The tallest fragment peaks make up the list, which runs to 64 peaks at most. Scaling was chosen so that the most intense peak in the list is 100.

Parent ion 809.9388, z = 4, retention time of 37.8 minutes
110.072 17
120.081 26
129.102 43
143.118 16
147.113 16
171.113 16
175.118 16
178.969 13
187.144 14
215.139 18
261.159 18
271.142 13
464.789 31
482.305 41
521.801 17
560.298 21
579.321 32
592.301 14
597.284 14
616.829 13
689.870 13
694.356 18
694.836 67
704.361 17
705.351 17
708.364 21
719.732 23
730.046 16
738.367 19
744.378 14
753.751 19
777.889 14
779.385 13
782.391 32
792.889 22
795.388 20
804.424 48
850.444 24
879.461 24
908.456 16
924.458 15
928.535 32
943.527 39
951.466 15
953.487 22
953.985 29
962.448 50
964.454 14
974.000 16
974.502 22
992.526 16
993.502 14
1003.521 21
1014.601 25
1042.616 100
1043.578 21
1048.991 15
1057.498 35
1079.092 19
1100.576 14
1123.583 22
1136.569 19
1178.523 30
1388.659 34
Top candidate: IFKENYPVQIVGVNLKEEPMTVEGFLSR
Certainty: 0.90
Modifications: none; Formula: C148H234N36O43S; Monoisotopic mass: 3235.6951 Da; Precursor error: +9.6 ppm; Share of listed intensity explained: 20%; Bond coverage: 11 of 27; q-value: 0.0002; Precursor neutral mass: 3235.726 Da
Fragment annotation:
  579.32 y5
  953.99 y17++ isotope
  120.08 imm. F
  953.49 y17++
  1123.58 y20++
  974.50 b8-NH3
  560.30 b9++
  708.36 y6
  795.39 b6
  1136.57 y10
  261.16 b2
  992.53 b26+++
  175.12 y1
  616.83 b10++
Probably mixed in: VLVRVDFNVPLSEGGQITDDTR (3+), giving b8 943.53, y9 962.45, y11 1178.52, y13 1388.66

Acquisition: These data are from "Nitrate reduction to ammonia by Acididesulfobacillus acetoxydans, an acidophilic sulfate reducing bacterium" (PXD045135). The sample comes from Acididesulfobacillus acetoxydans. Sample details: strain: DSM 29876; material: cells; medium: anoxic basal medium with glycerol and yeast extract; time: mid-exponential phase; treatment: nitrate as electron acceptor (20 mM nitrate). The proteins were cleaved with trypsin. Fragmentation: HCD; instrument: Orbitrap Exploris 480.